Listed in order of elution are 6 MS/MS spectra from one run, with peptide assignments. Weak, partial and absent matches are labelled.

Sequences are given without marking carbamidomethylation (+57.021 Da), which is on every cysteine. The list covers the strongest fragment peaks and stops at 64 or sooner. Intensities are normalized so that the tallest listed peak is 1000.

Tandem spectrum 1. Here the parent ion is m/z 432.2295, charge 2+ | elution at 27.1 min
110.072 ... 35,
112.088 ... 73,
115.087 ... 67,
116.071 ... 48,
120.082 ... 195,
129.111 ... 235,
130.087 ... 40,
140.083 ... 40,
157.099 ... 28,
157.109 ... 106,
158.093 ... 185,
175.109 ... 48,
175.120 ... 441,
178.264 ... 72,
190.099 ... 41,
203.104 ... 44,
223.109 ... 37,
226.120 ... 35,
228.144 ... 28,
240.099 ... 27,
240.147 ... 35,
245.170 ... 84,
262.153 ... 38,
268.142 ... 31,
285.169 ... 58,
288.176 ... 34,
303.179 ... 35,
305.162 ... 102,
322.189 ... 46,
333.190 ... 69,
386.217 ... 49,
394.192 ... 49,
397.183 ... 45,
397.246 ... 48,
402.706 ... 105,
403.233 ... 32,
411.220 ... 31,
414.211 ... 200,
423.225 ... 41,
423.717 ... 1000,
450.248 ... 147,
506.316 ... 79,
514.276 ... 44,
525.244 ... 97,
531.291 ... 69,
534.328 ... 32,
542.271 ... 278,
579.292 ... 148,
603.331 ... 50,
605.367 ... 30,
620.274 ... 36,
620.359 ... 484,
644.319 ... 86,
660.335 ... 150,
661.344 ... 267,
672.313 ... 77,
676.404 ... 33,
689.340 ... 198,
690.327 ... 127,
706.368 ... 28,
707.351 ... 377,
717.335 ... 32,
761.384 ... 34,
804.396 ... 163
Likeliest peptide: RAGEQFR (0.65); RAEGQFR (0.05)
Two adjacent residues could be the other way round.
Fragment ions (first sequence): precursor-NH3++ = 423.717, y1+ = 175.120, y6+ = 707.351, b5+ = 542.271, a6+ = 661.344, b4+ = 414.211, b6+ = 689.340, imm. F = 120.082, y1-NH3+ = 158.093, y4+ = 579.292, y3+ = 450.248, y6-NH3+ = 690.327, y1-H2O+ = 157.109, y2-NH3+ = 305.162, b5-NH3+ = 525.244, b6-NH3+ = 672.313, imm. R-NH3 = 112.088, b3+ = 285.169, a4+ = 386.217, y2+ = 322.189, b4-NH3+ = 397.183, a5+ = 514.276, precursor-H2O++ = 423.225, b3-NH3+ = 268.142, b2+ = 228.144
Further peaks fit a co-eluting peptide: TTEQVER [z=2] - b2+ = 203.104, y3+ = 403.233, y4+ = 531.291, y5+ = 660.335, y6+ = 761.384

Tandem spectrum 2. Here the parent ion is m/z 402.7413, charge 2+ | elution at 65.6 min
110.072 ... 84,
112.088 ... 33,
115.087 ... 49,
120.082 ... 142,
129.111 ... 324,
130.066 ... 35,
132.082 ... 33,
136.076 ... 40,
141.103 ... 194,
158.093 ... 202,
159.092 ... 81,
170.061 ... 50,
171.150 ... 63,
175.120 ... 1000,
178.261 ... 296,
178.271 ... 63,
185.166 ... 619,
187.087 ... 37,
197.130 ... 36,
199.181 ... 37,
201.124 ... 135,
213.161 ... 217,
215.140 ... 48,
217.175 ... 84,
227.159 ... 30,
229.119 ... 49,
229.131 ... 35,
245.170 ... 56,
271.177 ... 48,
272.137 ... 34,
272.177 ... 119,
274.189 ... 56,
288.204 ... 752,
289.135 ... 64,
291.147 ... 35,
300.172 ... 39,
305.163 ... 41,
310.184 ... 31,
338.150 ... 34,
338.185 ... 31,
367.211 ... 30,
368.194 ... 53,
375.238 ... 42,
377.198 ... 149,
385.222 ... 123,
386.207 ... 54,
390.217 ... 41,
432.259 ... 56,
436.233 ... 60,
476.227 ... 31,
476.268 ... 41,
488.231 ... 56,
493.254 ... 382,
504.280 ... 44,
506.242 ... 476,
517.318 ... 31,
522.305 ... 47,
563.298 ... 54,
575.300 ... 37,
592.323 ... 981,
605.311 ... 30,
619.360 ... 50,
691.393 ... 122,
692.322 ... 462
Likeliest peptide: IVVGGGFR (0.90)
Fragment ions: y1+ = 175.120, y6+ = 592.323, a2+ = 185.166, y5+ = 493.254, b2+ = 213.161, y1-NH3+ = 158.093, imm. F = 120.082, y7+ = 691.393, y4+ = 436.233, y2-NH3+ = 305.163, y6-NH3+ = 575.300, imm. R-NH3 = 112.088, y5-NH3+ = 476.227

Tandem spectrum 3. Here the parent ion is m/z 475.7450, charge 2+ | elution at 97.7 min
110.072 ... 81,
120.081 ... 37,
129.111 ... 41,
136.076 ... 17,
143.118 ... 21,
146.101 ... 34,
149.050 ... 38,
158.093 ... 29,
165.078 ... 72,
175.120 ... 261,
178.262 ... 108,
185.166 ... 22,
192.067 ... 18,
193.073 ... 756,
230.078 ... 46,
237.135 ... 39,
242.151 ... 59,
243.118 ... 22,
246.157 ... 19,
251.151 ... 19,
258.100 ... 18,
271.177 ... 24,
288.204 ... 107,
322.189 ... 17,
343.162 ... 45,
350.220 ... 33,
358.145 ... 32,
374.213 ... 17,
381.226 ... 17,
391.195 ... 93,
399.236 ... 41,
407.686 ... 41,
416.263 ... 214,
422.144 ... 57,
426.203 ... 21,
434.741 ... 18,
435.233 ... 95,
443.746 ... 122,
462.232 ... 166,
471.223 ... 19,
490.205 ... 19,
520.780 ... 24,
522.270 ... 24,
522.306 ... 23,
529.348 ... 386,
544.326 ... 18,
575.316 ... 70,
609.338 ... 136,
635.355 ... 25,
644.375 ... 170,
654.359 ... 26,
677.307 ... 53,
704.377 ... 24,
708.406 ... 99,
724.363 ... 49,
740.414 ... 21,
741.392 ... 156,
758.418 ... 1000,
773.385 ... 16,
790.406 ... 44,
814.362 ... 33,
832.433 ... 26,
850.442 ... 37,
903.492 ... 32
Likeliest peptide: no confident match

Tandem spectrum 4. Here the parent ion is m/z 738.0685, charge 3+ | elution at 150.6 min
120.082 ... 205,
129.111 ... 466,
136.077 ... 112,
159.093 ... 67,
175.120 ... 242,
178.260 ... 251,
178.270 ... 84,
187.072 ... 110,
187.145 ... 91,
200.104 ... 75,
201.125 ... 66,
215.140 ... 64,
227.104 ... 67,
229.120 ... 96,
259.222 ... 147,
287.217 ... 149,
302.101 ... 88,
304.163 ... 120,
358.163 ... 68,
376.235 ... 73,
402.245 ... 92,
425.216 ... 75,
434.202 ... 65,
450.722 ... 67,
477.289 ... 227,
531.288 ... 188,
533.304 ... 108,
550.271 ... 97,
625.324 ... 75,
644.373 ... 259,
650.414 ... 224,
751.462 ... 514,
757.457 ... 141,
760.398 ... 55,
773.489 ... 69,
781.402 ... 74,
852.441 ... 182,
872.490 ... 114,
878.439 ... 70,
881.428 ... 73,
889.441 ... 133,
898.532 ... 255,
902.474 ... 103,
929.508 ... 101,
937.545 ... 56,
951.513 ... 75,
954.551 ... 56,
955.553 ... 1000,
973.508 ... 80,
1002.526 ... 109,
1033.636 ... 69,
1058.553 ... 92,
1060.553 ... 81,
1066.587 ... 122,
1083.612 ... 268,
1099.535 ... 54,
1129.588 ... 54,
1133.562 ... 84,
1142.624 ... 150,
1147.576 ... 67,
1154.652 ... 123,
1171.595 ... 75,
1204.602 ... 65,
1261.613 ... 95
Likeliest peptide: not identified

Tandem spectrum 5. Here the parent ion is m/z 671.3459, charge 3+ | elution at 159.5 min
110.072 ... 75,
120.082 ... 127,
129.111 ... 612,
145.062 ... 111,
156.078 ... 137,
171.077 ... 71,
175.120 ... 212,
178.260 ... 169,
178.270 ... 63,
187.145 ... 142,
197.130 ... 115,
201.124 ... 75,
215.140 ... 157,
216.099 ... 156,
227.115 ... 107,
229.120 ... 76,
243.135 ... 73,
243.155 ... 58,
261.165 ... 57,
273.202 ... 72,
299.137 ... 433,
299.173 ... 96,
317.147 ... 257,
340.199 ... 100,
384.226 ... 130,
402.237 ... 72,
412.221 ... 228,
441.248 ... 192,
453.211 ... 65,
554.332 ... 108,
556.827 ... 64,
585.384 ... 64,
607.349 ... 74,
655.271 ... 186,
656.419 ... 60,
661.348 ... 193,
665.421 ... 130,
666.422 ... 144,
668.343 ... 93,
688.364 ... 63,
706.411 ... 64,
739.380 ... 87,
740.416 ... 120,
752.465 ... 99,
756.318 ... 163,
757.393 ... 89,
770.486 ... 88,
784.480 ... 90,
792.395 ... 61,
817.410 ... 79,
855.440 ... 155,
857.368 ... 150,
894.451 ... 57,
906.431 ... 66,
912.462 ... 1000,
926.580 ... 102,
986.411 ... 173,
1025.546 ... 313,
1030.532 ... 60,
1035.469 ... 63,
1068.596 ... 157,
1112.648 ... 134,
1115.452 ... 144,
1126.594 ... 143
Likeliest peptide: unassigned

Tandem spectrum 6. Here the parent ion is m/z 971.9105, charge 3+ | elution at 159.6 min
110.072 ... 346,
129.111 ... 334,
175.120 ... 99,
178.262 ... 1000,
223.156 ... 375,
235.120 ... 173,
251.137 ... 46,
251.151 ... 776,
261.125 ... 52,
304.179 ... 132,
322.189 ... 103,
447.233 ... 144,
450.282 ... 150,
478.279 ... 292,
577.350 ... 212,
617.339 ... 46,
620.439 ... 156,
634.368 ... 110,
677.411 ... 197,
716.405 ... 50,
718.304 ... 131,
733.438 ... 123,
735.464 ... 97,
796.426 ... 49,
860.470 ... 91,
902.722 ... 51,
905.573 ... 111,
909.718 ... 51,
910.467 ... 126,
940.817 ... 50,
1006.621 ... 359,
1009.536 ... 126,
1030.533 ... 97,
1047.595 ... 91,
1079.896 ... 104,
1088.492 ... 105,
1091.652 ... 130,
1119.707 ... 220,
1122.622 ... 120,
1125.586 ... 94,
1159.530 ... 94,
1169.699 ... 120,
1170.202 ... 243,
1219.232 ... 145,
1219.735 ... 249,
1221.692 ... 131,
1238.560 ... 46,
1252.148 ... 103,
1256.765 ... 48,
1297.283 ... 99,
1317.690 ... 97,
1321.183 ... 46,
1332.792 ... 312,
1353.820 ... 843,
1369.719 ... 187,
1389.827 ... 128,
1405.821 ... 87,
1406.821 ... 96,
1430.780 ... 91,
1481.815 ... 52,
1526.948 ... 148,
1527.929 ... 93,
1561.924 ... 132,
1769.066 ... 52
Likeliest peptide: unidentified

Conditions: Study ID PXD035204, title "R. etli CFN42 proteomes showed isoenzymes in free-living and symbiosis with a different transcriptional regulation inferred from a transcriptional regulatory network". Sample from Rhizobium etli CFN 42. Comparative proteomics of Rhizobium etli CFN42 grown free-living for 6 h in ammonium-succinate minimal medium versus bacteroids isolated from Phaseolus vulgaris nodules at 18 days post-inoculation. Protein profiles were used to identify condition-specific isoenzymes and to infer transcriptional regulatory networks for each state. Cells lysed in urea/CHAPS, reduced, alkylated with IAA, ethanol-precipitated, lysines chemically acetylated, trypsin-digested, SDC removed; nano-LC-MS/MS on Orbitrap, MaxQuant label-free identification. Experimental condition: strain: CFN42; material: bacteroids from root nodules; setting: symbiosis with Phaseolus vulgaris; time: 18 days post-inoculation. Cleavage enzyme: trypsin. Acquired on LTQ with HCD.